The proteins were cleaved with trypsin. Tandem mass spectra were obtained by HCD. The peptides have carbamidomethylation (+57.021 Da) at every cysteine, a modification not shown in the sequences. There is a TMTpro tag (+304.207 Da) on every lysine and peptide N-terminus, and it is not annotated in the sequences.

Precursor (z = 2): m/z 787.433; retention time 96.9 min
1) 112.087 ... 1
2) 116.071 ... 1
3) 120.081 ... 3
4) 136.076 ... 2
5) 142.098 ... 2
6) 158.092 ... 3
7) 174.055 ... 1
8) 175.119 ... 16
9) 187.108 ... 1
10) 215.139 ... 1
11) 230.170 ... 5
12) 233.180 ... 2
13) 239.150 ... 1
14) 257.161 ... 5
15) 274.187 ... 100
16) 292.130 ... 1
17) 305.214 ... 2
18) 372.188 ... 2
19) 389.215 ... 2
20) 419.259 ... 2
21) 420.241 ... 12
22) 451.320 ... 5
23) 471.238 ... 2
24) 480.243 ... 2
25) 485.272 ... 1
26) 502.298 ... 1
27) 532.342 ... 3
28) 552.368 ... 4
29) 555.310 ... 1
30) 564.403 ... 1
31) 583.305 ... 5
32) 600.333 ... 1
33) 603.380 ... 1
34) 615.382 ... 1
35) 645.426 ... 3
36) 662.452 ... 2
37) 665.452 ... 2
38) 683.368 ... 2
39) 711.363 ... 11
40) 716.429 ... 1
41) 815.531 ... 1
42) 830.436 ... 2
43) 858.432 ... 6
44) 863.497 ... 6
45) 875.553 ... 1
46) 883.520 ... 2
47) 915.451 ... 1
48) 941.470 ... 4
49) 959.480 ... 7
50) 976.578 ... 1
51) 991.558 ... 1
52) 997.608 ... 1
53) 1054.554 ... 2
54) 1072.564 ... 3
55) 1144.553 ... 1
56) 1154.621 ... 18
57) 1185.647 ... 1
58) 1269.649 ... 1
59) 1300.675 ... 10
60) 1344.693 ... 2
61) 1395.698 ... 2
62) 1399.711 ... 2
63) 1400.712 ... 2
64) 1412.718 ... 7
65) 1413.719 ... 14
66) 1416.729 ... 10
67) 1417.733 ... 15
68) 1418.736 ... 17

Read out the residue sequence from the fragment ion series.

The precursor appears at m/z 787.433 with charge 2+; its neutral mass is 1572.851 Da.

Series: y; read from: C-terminus; start: water plus a proton (19.018):
y1 175.119: +156.101 = R
y2 274.187: +99.068 = V
y3 389.215: +115.028 = D
y4 502.298: +113.083 = L/I
y5 615.382: +113.084 = L/I
y6 716.429: +101.047 = T
y7 863.497: +147.068 = F
y8 991.558: +128.061 = Q
y9 1154.621: +163.063 = Y
Final y -> MH+: 419.24 = D with the terminal +304.21

From the N-terminus, the b series, with one proton (1.007) as its origin:
b1 420.241: +419.234 = D with the terminal +304.21
b2 583.305: +163.064 = Y
b3 711.363: +128.058 = Q
b4 858.432: +147.069 = F
b5 959.480: +101.048 = T
b6 1072.564: +113.084 = L/I
b7 1185.647: +113.083 = L/I
b8 1300.675: +115.028 = D
Subtract the last b ion from the whole peptide (MH+, less water): 255.17 = a gap consistent with R + V

DYQFTILDVR matches; calculated mass 1572.847 Da. The mass differences alone cannot distinguish L from I.

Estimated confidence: confident
Matched peaks:
| m/z | ion |
|---|---|
| 274.187 | y2 |
| 1154.621 | y9 |
| 175.119 | y1 |
| 420.241 | b1 |
| 711.363 | b3 |
| 1300.675 | b8 |
| 959.480 | b5 |
| 858.432 | b4 |
| 863.497 | y7 |
| 257.161 | y2-NH3 |
| 583.305 | b2 |
| 941.470 | b5-H2O |
| 1072.564 | b6 |
| 158.092 | y1-NH3 |
| 120.081 | F immonium |
| 305.214 | whole tag |
| 389.215 | y3 |
| 830.436 | a4 |
| 1054.554 | b6-H2O |
| 683.368 | a3 |
| 372.188 | y3-NH3 |
| 136.076 | Y immonium |
| 991.558 | y8 |
| 1185.647 | b7 |
| 716.429 | y6 |
| 215.139 | internal TI |
| 555.310 | a2 |
| 292.130 | internal YQ |
| 502.298 | y4 |
| 615.382 | y5 |
| 485.272 | y4-NH3 |
| 112.087 | R-NH3 immonium |